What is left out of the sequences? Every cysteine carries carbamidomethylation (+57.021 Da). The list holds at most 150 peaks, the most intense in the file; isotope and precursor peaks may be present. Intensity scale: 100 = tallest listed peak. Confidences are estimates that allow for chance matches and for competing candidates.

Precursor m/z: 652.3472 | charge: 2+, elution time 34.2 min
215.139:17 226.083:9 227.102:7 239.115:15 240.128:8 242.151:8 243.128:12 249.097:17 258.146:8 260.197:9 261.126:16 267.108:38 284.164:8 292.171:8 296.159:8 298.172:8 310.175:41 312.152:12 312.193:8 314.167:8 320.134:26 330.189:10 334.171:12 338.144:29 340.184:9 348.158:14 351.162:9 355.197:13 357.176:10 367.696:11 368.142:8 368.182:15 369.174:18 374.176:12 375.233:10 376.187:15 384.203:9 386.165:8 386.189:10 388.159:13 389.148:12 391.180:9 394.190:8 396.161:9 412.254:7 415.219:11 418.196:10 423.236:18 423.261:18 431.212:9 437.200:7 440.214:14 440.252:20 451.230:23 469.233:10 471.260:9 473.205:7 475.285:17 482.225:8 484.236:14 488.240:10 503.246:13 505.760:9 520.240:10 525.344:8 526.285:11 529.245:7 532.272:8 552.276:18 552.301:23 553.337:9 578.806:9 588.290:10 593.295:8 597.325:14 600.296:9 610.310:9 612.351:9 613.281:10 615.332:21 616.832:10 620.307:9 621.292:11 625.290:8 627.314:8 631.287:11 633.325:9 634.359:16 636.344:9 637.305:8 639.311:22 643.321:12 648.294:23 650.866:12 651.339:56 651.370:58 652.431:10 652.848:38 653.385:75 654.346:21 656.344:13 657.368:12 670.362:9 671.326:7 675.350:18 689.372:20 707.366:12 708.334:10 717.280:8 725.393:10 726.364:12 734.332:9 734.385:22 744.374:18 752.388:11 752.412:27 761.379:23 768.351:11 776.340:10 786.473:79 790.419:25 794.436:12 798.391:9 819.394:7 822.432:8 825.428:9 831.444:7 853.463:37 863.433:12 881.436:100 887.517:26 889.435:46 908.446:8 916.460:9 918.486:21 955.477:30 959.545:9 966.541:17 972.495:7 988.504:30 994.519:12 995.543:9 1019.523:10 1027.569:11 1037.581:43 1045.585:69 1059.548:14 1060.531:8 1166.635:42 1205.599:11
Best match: HEAITSLEIYK
Assignment confidence: 99%
Close rivals: none in contention
Modified residues: none | Formula: C59H94N14O19 | Theoretical neutral mass: 1302.6820 Da | Error: -1.6 ppm | Intensity explained: 27% | Bonds covered: 9 of 10 | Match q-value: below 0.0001 | Measured neutral mass: 1302.680 Da
Fragment ions: a_2 at 239.115; b_2-H2O at 249.097; b_2 at 267.108; y_2 at 310.175; b_3-H2O at 320.134; b_3 at 338.144; b_7-H2O++ at 367.696; EAIT internal at 415.219; a_4 at 423.236; y_3 at 423.261; TSLE internal at 431.212; b_4 at 451.230; b_5 at 552.276; y_4 at 552.301; b_6-H2O at 621.292; b_6 at 639.311; b_7-H2O at 734.385; b_7 at 752.388; y_6 at 752.412; y_7 at 853.463; b_8-H2O at 863.433; b_8 at 881.436; y_8 at 966.541; b_9 at 994.519; y_9 at 1037.581; y_10 at 1166.635
Likely co-fragmented peptide: ELAVQIQEESR, 2+, precursor 651.34. Ions: y_5 at 648.294; y_6 at 761.379; y_7 at 889.435; y_8 at 988.504

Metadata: The sample material stems from Arabidopsis thaliana. Experimental condition: extract: IgG bead affinity purification, in-gel tryptic digest. Protease: trypsin. Instrument used: maXis.